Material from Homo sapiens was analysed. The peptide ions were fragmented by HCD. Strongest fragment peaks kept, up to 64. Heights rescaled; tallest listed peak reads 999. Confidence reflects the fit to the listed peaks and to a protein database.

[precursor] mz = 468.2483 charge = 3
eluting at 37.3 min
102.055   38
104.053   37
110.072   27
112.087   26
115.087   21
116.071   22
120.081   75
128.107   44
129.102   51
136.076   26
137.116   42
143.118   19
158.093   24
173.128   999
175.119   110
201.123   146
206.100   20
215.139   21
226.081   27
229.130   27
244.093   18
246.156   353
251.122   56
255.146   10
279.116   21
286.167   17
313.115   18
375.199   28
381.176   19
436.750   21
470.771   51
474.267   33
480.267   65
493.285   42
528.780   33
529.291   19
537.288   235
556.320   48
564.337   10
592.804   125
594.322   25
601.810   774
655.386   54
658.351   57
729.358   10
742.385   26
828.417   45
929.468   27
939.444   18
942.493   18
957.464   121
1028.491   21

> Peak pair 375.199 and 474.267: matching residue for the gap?
Observed difference: 99.068. Matching residue: valine (V). Residue mass: 99.068.

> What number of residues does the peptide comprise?
Length: 12 residues.

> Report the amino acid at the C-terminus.
That is arginine (R).

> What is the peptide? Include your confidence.
SLENSLREVEAR
Probability correct: 99%
Alternatives: -

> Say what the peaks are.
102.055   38 imm(E)
104.053   37 unassigned
110.072   27 unassigned
112.087   26 imm(R-NH3)
115.087   21 unassigned
116.071   22 unassigned
120.081   75 unassigned
128.107   44 unassigned
129.102   51 unassigned
136.076   26 unassigned
137.116   42 unassigned
143.118   19 unassigned
158.093   24 y1-NH3+
173.128   999 a2+
175.119   110 y1+
201.123   146 b2+
206.100   20 unassigned
215.139   21 unassigned
226.081   27 internal EN-H2O
229.130   27 y2-NH3+
244.093   18 internal EN
246.156   353 y2+
251.122   56 unassigned
255.146   10 unassigned
279.116   21 unassigned
286.167   17 unassigned
313.115   18 unassigned
375.199   28 y3+
381.176   19 unassigned
436.750   21 y7++
470.771   51 unassigned
474.267   33 y4+
480.267   65 y8++
493.285   42 unassigned
528.780   33 y9-NH3++
529.291   19 unassigned
537.288   235 y9++
556.320   48 unassigned
564.337   10 unassigned
592.804   125 y10-H2O++
594.322   25 unassigned
601.810   774 y10++
655.386   54 unassigned
658.351   57 y11++
729.358   10 unassigned
742.385   26 y6-NH3+
828.417   45 unassigned
929.468   27 b8+
939.444   18 unassigned
942.493   18 y8-NH3+
957.464   121 unassigned
1028.491   21 unassigned